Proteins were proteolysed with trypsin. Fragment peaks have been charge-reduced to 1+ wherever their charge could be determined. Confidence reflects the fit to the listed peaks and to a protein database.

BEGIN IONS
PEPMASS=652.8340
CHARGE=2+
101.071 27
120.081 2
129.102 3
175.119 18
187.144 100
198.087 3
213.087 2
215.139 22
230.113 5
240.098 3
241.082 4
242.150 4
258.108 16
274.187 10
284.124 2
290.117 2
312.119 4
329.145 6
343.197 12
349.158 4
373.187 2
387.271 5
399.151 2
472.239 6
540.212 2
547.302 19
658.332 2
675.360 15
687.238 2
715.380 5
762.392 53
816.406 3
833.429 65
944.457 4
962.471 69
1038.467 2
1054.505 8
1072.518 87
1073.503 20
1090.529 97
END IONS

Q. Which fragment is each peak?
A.
101.07  imm. Q
175.12  y1
187.14  a2
215.14  b2
230.11  QE-CO internal
240.10  QE-H2O internal
242.15  IQ internal
258.11  QE internal
274.19  y2
329.15  QEA internal
343.20  b3
373.19  y6-NH3++
387.27  y3
472.24  b4
547.30  y4
658.33  y5-NH3
675.36  y5
762.39  y6
816.41  y7-NH3
833.43  y7
944.46  y8-H2O
962.47  y8
1072.52  y9-H2O
1073.50  y9-NH3
1090.53  y9

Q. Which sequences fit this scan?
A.
- TIQEASQC[Carbamidomethyl]IVR 99%

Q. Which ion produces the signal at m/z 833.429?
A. m/z 833.429 represents y7, namely the last 7 residues (ASQCIVR), charge 1+.